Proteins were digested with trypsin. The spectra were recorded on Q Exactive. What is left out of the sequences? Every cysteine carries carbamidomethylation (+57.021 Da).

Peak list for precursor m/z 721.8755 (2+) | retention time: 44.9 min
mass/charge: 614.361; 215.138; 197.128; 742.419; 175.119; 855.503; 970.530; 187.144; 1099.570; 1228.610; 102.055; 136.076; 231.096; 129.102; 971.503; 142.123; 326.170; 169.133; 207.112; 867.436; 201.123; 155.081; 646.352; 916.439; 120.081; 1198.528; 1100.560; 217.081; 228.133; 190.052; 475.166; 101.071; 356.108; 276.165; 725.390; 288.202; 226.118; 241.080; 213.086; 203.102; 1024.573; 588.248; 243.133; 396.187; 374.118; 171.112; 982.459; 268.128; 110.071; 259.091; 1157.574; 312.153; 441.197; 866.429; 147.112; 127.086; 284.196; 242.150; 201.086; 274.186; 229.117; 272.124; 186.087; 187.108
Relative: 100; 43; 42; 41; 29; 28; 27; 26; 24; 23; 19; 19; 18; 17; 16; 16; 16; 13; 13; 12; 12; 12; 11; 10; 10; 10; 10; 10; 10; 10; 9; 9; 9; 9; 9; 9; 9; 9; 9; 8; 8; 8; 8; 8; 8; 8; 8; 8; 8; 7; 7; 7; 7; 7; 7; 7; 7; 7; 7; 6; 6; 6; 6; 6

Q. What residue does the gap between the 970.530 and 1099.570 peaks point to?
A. Difference 129.040, in line with glutamate (E) (residue mass 129.043).

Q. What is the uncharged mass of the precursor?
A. With 1.00728 as the proton mass, (m/z − 1.00728) × 2 = 1441.736 Da.

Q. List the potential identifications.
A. LTEEDIQPQLTR
Assignment confidence: almost certain

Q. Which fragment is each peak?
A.
  101.071 imm(Q)
  102.055 imm(E)
  175.119 y1
  187.144 a2
  197.128 b2-H2O
  201.123 int DI-CO
  203.102 int TE-CO
  213.086 int TE-H2O
  215.138 b2
  226.118 int QP
  229.117 int DI
  231.096 int TE
  241.080 int EE-H2O
  242.150 int IQ
  259.091 int EE
  276.165 y2
  326.170 b3-H2O
  356.108 int EED-H2O
  374.118 int EED
  475.166 int TEED
  588.248 b5
  614.361 y5
  725.390 y6-NH3
  742.419 y6
  855.503 y7
  970.530 y8
  1099.570 y9
  1228.610 y10